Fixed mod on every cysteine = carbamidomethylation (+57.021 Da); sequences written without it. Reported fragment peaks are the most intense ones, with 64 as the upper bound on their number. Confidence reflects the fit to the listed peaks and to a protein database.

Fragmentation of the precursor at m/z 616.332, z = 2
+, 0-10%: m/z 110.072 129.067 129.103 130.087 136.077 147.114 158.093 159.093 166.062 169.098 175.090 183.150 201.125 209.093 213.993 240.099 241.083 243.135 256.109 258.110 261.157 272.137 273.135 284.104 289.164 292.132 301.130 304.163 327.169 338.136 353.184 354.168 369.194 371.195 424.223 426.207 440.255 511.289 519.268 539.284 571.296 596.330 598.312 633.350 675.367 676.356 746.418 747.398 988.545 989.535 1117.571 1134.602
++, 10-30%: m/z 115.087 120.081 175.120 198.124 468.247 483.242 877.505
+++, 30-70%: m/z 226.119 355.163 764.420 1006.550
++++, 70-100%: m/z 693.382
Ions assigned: 175.12: y(1), 289.16: y(2), 483.24: y(4), 596.33: y(5), 693.38: y(6), 764.42: y(7), 877.51: y(8), 1006.55: y(9), 1134.60: y(10), 226.12: b(2), 355.16: b(3), 468.25: b(4), 539.28: b(5), 158.09: y(1)-NH3, 272.14: y(2)-NH3, 676.36: y(6)-NH3, 747.40: y(7)-NH3, 988.55: y(9)-H2O, 1117.57: y(10)-NH3, 209.09: b(2)-NH3, 338.14: b(3)-NH3, 198.12: a(2), 327.17: a(3), 440.26: a(4), 511.29: a(5), 169.10: int AP, 240.10: int QE-H2O, 243.14: int EL, 258.11: int QE, 353.18: int QEL-H2O, 371.20: int QEL, 519.27: int PIGHN, 110.07: imm(H)
Call: PQELAPIGHNR
Confidence in the match: 99%
Could also be: none
PTMs: none
Chemical formula: C53H86N18O16
Calculated mass: 1230.6469 Da
Protein's organism: Homo sapiens

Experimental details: Sample from Homo sapiens. Fragmented using HCD.